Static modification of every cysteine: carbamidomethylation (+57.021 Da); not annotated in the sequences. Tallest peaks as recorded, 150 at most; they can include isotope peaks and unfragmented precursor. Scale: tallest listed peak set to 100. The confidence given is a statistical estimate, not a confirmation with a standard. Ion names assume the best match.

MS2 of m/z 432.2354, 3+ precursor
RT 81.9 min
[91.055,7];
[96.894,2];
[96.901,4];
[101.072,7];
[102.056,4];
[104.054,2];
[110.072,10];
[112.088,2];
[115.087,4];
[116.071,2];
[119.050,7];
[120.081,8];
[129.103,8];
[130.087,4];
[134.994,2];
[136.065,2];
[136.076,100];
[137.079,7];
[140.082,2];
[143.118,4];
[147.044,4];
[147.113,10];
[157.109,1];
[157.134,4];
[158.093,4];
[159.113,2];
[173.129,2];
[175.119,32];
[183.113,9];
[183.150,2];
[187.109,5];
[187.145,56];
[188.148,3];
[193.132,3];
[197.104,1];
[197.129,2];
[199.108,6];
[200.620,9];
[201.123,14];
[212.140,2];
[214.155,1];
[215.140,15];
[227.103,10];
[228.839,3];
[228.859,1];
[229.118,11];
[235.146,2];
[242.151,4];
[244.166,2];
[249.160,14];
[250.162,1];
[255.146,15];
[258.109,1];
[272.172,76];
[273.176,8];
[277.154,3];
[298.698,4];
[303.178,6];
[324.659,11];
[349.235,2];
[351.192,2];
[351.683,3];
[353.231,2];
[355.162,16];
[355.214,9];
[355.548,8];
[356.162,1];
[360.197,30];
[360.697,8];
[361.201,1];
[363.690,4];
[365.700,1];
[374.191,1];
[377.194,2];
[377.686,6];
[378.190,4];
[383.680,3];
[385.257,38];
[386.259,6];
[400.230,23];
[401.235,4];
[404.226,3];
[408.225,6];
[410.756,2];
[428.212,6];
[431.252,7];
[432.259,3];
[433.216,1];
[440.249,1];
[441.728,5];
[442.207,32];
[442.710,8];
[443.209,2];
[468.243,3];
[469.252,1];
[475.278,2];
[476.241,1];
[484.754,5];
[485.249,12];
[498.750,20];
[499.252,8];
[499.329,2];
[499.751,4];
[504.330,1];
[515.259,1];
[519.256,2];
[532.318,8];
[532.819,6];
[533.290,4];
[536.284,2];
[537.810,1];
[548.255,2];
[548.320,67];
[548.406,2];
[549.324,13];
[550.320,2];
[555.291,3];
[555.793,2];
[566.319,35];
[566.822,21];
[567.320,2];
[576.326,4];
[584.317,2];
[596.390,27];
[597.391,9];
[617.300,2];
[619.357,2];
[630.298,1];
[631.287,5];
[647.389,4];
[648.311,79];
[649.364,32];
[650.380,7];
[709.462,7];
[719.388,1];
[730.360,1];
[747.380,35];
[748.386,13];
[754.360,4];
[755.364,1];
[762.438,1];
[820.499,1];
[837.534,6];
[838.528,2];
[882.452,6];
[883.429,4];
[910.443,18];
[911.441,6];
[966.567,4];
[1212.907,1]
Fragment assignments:
175.119 → y1
272.172 → y2
385.257 → y3
193.132 → y3(2+)
548.320 → y4
647.389 → y5
537.810 → y9(2+)
566.319 → y10(2+)
377.194 → b3
648.311 → b6
324.659 → b6(2+)
747.380 → b7
374.191 → b7(2+)
910.443 → b8
157.109 → y1-18
158.093 → y1-17
255.146 → y2-17
630.298 → b6-18
631.287 → b6-17
730.360 → b7-17
719.388 → a7
882.452 → a8
249.160 → int YI-28
277.154 → int YI
112.088 → imm. R-17
136.076 → imm. Y
137.079 → imm. Y iso1
250.162 → int YI-28 iso1
273.176 → y2 iso1
386.259 → y3 iso1
549.324 → y4 iso1
566.822 → y10(2+) iso1
567.320 → y10(2+) iso2
748.386 → b7 iso1
911.441 → b8 iso1
Interpretation: YGRVGDVYIPR (0.99)
Calculated mass: 1293.6830 Da; Precursor error: +1.1 ppm; Intensity explained: 48%; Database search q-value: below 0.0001; Taxon: Mus musculus; Order taken from the database: V4-D6

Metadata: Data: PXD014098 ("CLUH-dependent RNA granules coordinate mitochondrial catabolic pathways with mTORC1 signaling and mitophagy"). The origin of the sample is Mus musculus. Sample details: material: primary hepatocytes; genotype: liver-specific Cluh knockout. Protease used: trypsin. Which instrument and fragmentation? Q Exactive and HCD.